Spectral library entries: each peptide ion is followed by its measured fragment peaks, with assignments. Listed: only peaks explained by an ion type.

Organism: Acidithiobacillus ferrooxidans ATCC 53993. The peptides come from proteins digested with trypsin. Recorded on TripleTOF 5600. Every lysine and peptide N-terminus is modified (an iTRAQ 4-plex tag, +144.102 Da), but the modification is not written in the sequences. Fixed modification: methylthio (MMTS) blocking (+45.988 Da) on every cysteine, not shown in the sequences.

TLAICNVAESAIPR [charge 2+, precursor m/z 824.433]
peak(218.16, 214) a1 | peak(246.16, 430) b1 |
peak(255.15, 150) y2-NH3 | peak(272.17, 276) y2 |
peak(359.24, 347) b2 | peak(430.27, 839) b3 |
peak(553.27, 117) y10^2 | peak(645.32, 118) y12^2 |
peak(672.36, 175) y6 | peak(692.36, 121) b5 |
peak(743.41, 300) y7 | peak(806.40, 284) b6 |
peak(842.47, 183) y8 | peak(905.46, 207) b7 |
peak(939.49, 145) y9-NH3 | peak(956.50, 238) y9 |
peak(1105.50, 999) y10 | peak(1218.59, 597) y11 |
peak(1289.63, 656) y12 | peak(1402.70, 659) y13
Match confidence: near certain

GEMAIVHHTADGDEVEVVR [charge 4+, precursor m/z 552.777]
peak(110.07, 296) Imm-H | peak(158.09, 55) y1-NH3 |
peak(175.12, 162) y1 | peak(229.12, 106) int. EV |
peak(257.16, 170) y2-NH3 | peak(274.19, 79) y2 |
peak(303.18, 120) a2 | peak(331.17, 297) b2 |
peak(373.26, 288) y3 | peak(425.18, 47) int. HTAD |
peak(434.22, 124) a3 | peak(462.21, 305) b3 |
peak(484.29, 97) y4-H2O | peak(485.28, 74) y4-NH3 |
peak(502.30, 629) y4 | peak(505.26, 102) a4 |
peak(533.25, 999) b4 | peak(587.30, 39) b10-H2O^2 |
peak(601.36, 155) y5 | peak(646.33, 483) b5 |
peak(730.40, 90) y6 | peak(745.39, 373) b6 |
peak(854.46, 56) a7 | peak(882.45, 136) b7 |
peak(1019.52, 58) b8 | peak(1102.54, 37) b9-H2O |
peak(1306.64, 41) b11 | peak(1460.67, 50) b13-H2O |
peak(1478.67, 125) b13
Match confidence: near certain

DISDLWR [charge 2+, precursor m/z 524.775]
peak(158.09, 378) y1-NH3 | peak(159.09, 809) Imm-W |
peak(175.12, 999) y1 | peak(260.14, 936) b1 |
peak(373.21, 358) b2 | peak(474.28, 712) y3 |
peak(575.28, 791) b4 | peak(589.30, 625) y4 |
peak(789.43, 459) y6
Match confidence: very likely